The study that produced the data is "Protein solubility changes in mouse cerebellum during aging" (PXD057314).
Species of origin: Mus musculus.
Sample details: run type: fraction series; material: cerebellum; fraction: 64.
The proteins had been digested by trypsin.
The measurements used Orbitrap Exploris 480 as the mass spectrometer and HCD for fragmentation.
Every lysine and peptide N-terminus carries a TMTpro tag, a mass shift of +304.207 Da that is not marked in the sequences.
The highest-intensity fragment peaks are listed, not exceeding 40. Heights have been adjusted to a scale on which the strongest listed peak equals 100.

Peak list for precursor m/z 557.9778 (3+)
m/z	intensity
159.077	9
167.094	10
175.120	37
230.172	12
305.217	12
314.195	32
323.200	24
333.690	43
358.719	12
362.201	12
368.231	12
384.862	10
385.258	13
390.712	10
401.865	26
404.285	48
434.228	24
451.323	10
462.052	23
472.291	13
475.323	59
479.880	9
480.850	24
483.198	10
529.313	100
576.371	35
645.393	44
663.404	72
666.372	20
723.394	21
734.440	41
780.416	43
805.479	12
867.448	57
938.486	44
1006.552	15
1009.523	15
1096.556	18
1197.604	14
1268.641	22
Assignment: VATSAASGGHGSPLR
Confidence in the match: 99%
PTMs: only the fixed ones
Formula: C64[13C]7H119N21[15N]2O23
Calculated mass: 1670.9025 Da
Precursor mass error: +5.4 ppm
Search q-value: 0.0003
Order taken from the database: P13-L14
Identified fragments: SA internal 159.077; y1 175.120; cleaved tag 305.217; y6++ 333.690; y7++ 362.201; y3-NH3 368.231; y3 385.258; y8++ 390.712; b1 404.285; y9++ 434.228; y4 472.291; b2 475.323; y5 529.313; b3 576.371; b4-H2O 645.393; b4 663.404; y6 666.372; y7 723.394; b5 734.440; y8 780.416; b6 805.479; y9 867.448; y10 938.486; b9 1006.552; y11 1009.523; y12 1096.556; y13 1197.604; y14 1268.641